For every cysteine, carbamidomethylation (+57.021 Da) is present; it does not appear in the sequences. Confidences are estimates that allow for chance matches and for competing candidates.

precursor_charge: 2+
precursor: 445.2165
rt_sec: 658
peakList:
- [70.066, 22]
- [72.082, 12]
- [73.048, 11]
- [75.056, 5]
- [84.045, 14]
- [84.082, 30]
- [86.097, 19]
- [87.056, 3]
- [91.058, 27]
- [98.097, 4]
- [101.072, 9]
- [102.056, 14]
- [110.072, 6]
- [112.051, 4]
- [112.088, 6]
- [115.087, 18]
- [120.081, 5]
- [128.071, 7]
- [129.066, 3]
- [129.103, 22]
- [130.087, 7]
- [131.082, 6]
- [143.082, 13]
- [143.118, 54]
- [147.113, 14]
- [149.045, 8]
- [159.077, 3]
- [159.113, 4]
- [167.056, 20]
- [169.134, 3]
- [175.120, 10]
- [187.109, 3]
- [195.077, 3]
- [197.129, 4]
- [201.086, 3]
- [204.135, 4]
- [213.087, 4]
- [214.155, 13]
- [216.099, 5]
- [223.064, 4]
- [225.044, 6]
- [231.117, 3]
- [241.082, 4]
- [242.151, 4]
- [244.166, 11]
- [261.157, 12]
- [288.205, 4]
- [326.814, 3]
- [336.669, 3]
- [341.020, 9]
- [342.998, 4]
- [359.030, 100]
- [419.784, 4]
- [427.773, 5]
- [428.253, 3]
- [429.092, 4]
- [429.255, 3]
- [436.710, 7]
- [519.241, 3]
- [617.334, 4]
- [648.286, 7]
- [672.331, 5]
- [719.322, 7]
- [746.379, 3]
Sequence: QLEEENK, probability 85%; none of these, probability 15%
Modified residues: none
Theoretical neutral mass: 888.4189 Da
Precursor mass error: -0.5 ppm
Explained intensity: 28%
Bond coverage: 4 of 6
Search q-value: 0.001
Measured neutral mass: 888.418 Da
Residues the ladder does not order: Q1-L2
Ions assigned: imm E-H2O at 84.045, imm K-NH3 at 84.082, imm L/I at 86.097, imm N at 87.056, a(1) at 101.072, imm E at 102.056, y(1)-H2O at 129.103, y(1)-NH3 at 130.087, y(1) at 147.113, a(2) at 214.155, b(2) at 242.151, y(2) at 261.157, precursor-NH3^2 at 436.710, y(4) at 519.241, y(5) at 648.286

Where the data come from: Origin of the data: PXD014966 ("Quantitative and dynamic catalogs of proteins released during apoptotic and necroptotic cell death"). The sample is from Homo sapiens. The study maps proteins released by human myeloid cells undergoing TNF-induced apoptosis or necroptosis using label-free proteomics in time-course experiments. These runs are total proteomes of cells treated with vehicle, a caspase inhibitor, or TNF plus a SMAC mimetic for 1 to 7 hours. Proteins were cut into peptides with trypsin. Fragmentation: HCD.